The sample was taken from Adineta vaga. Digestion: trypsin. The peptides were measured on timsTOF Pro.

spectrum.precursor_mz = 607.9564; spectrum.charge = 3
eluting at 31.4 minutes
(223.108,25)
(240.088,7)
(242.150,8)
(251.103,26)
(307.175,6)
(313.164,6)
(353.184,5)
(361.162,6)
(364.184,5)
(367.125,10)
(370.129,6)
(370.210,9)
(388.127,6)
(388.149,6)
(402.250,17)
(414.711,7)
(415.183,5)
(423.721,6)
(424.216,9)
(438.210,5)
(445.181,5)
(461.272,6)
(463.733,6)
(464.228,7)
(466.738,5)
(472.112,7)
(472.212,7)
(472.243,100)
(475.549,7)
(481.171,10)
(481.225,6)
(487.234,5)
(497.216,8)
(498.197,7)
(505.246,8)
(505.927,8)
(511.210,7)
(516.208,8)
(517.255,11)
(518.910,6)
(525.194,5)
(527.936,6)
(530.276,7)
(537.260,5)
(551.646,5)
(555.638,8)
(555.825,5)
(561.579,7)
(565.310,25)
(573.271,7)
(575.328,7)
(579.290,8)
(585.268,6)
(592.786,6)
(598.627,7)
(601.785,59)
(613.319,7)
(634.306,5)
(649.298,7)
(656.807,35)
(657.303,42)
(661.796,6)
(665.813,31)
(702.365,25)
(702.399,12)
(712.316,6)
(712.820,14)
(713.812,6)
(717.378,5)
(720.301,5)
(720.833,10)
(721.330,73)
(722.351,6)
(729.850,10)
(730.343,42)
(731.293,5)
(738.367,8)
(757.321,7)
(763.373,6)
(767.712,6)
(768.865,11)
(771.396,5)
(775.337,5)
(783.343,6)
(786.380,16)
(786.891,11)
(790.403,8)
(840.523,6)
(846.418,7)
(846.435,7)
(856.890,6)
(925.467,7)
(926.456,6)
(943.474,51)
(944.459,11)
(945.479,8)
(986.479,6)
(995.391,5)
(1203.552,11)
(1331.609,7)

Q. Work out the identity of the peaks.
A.
402.250: y3
565.310: y4
702.365: y5
846.418: y7
423.721: y7++
943.474: y8
472.243: y8++
573.271: y10++
601.785: y11++
665.813: y12++
729.850: y13++
786.380: y14++
251.103: b2
364.184: b3
771.396: y6-H2O
414.711: y7-H2O++
925.467: y8-H2O
926.456: y8-NH3
463.733: y8-NH3++
592.786: y11-H2O++
656.807: y12-H2O++
657.303: y12-NH3++
720.833: y13-H2O++
721.330: y13-NH3++
223.108: a2
242.150: LQ internal
370.210: LQQ internal
388.149: QGSD internal
445.181: GSHY internal

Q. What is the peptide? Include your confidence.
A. SYLQQGSDPGSHYNIR (99%)

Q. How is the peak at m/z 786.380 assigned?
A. You are looking at y14++ at m/z 786.380, which corresponds to the last 14 residues (LQQGSDPGSHYNIR), charge 2+.

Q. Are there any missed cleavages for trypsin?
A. Missed sites: 0.